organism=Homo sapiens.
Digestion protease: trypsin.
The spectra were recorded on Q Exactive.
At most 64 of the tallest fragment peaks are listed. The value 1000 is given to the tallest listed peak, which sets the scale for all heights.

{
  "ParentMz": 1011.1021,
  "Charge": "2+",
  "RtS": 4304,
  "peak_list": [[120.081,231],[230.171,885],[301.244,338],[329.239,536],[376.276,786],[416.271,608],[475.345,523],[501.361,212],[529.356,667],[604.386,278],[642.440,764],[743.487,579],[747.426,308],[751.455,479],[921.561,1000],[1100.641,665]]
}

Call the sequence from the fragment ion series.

The precursor at m/z 1011.1021 with charge 2+ has a neutral mass of 2020.190 Da.

From the C-terminus, the y series, with water plus one proton (19.018) as its origin:
y1 376.276: +357.258 = K(+229.16)
y2 475.345: +99.069 = V
y3 604.386: +129.041 = E
y4 751.455: +147.069 = F
y6 921.561: +170.106 = a gap that could be A + V, or G + L/I
Going from the last y ion to the whole peptide (MH+): 1099.64 = an unresolved gap

Beginning at a proton (1.007), read the b ions from the N-terminus:
b1 329.239: +328.232 = V with the terminal +229.16
b2 416.271: +87.032 = S
b3 529.356: +113.085 = L/I
b4 642.440: +113.084 = L/I
b5 743.487: +101.047 = T
b 1100.641: +357.154 = an unresolved gap

The steps fix [TMT6plex]-VSLLT{357.154}{170.106}FEVK[TMT6plex], where a mass stands for residues that they leave open. Each L may be isoleucine.

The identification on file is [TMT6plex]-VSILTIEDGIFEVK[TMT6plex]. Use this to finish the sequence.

IED weighs 357.154, for the gap of 357.154.
GI weighs 170.106, for the gap of 170.106.
Calculated mass 2020.186 Da; observed 2020.190 Da.

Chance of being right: 99%
Fragment annotation: y1 376.276, y2 475.345, y3 604.386, y4 751.455, y6 921.561, b1 329.239, b2 416.271, b3 529.356, b4 642.440, b5 743.487, b8 1100.641, a1 301.244, a3 501.361, immonium F 120.081, tag ion 230.171